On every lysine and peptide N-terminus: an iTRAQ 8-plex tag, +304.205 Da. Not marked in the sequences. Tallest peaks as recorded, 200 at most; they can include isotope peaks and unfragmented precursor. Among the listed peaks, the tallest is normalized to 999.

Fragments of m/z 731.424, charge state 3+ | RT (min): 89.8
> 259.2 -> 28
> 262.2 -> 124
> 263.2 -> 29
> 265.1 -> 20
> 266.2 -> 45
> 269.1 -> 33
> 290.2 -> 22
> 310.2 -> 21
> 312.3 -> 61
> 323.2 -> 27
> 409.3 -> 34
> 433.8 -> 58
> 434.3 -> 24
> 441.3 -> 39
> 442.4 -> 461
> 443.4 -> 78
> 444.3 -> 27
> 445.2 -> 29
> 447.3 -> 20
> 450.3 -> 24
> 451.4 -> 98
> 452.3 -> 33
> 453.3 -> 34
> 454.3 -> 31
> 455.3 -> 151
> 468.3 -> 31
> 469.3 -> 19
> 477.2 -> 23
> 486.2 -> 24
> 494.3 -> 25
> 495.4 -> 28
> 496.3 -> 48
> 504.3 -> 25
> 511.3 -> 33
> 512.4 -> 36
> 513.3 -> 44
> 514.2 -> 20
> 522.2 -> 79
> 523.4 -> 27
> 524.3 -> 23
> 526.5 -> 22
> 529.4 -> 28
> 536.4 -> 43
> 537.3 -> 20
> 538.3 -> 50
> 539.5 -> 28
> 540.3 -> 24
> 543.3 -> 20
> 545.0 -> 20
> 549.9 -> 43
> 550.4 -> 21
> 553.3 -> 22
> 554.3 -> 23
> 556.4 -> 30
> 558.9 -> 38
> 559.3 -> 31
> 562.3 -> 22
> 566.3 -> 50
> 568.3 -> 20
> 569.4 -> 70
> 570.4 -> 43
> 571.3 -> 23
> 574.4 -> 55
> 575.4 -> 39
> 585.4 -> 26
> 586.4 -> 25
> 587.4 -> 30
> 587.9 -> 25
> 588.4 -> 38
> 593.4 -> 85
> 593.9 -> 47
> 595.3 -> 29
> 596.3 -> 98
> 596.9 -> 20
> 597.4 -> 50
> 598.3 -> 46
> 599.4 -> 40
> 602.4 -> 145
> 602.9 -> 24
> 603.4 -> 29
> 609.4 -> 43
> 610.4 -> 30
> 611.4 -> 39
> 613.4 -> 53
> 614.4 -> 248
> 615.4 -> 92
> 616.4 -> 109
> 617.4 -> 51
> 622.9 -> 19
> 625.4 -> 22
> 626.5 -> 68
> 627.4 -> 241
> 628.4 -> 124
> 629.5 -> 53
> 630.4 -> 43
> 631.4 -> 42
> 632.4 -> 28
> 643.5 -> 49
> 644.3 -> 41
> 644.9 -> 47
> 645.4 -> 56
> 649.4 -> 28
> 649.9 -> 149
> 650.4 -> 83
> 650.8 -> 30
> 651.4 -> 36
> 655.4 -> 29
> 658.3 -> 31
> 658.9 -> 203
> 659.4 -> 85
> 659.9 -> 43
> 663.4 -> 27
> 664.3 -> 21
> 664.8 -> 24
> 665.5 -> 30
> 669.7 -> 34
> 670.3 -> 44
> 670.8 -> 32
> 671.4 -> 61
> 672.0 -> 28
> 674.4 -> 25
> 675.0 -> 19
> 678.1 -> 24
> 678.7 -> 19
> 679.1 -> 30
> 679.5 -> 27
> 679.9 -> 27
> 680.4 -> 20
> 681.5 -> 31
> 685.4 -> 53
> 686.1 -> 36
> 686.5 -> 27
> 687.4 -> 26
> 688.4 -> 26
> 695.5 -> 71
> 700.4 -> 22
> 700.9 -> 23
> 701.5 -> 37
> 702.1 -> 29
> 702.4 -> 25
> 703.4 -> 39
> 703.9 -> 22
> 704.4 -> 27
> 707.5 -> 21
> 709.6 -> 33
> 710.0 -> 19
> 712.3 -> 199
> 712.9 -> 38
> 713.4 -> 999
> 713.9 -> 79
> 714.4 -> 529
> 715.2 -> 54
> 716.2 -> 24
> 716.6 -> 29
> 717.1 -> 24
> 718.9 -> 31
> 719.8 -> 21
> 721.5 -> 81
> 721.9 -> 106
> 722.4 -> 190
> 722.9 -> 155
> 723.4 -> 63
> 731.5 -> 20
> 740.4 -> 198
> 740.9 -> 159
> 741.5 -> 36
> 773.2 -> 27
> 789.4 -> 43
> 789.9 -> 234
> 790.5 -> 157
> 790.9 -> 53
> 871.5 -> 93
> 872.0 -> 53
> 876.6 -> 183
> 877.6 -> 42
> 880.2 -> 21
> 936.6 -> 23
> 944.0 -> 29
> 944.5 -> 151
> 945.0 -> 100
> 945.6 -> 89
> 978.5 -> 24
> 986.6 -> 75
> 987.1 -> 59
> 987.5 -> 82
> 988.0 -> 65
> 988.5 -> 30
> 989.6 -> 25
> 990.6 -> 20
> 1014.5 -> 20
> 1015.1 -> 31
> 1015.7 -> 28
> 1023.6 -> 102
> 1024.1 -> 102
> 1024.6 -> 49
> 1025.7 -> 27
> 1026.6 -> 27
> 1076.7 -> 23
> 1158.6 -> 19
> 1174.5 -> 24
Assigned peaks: 451.4 -> y1; 614.4 -> y2; 713.4 -> y3; 876.6 -> y4; 1076.7 -> y6; 602.4 -> b5²⁺; 658.9 -> b6²⁺; 740.4 -> b7²⁺; 789.9 -> b8²⁺; 871.5 -> b9²⁺; 596.3 -> y2-H2O; 593.4 -> b5-H2O²⁺; 649.9 -> b6-H2O²⁺; 452.3 -> y1 M+1; 615.4 -> y2 M+1; 877.6 -> y4 M+1
Matches:
1. KESYSIYVYK - secure
Mods: only the fixed ones
Monoisotopic mass: 2191.2657 Da
Share of listed intensity explained: 24%
Backbone bonds with an ion: 6 of 9
Measured neutral mass: 2191.250 Da
Order not fixed by the main ion series: K1-Y4

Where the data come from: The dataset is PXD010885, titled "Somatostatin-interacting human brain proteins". The sample is from Homo sapiens. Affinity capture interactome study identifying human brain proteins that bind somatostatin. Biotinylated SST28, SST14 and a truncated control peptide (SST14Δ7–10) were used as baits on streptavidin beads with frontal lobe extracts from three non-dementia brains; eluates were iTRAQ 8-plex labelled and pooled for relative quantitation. The sample: material: brain frontal lobe extract; clinical group: non-dementia postmortem; extract: streptavidin affinity capture eluate with biotinylated somatostatin peptide baits; mixed baits: SST28, SST14, SST14Δ7–10 control. Proteins were cut into peptides with trypsin. Tandem mass spectra were obtained on Orbitrap Fusion ETD by means of CID fragmentation. Fragment tolerance: 0.5 m/z.